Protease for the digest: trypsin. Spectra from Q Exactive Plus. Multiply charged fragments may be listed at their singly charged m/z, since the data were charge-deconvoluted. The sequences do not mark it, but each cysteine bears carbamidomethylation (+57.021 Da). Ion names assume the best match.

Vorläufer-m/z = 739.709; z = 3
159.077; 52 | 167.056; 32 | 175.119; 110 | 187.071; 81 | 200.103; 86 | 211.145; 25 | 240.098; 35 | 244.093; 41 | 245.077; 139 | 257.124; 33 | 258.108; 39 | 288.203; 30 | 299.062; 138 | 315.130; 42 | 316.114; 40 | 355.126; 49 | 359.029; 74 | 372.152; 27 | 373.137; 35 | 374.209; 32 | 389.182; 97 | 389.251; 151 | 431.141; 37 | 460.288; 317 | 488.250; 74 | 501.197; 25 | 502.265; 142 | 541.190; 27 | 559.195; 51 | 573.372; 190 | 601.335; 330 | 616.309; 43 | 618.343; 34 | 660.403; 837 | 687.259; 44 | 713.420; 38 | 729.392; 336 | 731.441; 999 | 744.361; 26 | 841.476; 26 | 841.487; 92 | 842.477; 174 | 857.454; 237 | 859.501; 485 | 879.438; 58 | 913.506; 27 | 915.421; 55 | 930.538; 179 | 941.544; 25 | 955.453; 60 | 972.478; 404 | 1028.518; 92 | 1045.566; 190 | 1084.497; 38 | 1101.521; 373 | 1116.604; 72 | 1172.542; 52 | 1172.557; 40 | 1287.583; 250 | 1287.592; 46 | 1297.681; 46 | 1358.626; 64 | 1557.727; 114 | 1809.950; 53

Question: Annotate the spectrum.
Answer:
175.119	y1 +R
288.203	y2 +I
389.251	y3 +T
460.288	y4 +A
573.372	y5 +L
660.403	y6 +S
731.441	y7 +A
859.501	y8 +Q
930.538	y9 +A
1045.566	y10 +D
1116.604	y11 +A
211.145	b2 +LP
374.209	b3 +Y
502.265	b4 +Q
601.335	b5 +V
729.392	b6 +Q
857.454	b7 +Q
972.478	b8 +D
1101.521	b9 +E
1172.557	b10 +A
1287.583	b11 +D
1358.626	b12 +A
1557.727	b14 +QA
841.487	y8-H2O
842.477	y8-NH3
913.506	y9-NH3
955.453	b8-NH3
1084.497	b9-NH3
159.077	internal-AS
187.071	internal-AD
200.103	internal-AQ
244.093	internal-QD
245.077	internal-DE
257.124	internal-QQ
258.108	internal-ADA
315.130	internal-DAQ
316.114	internal-DEA
355.126	internal-QDE-H2O
372.152	internal-QQD
373.137	internal-QDE
389.182	internal-PYQ
431.141	internal-DEAD
488.250	internal-PYQV
501.197	internal-QQDE
616.309	internal-PYQVQ

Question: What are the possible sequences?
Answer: LPYQVQQDEADAQASLATIR - 0.98

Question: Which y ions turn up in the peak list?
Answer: y1, y2, y3, y4, y5, y6, y7, y8, y9, y10 and y11.

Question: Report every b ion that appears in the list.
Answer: b2, b3, b4, b5, b6, b7, b8, b9, b10, b11, b12 and b14.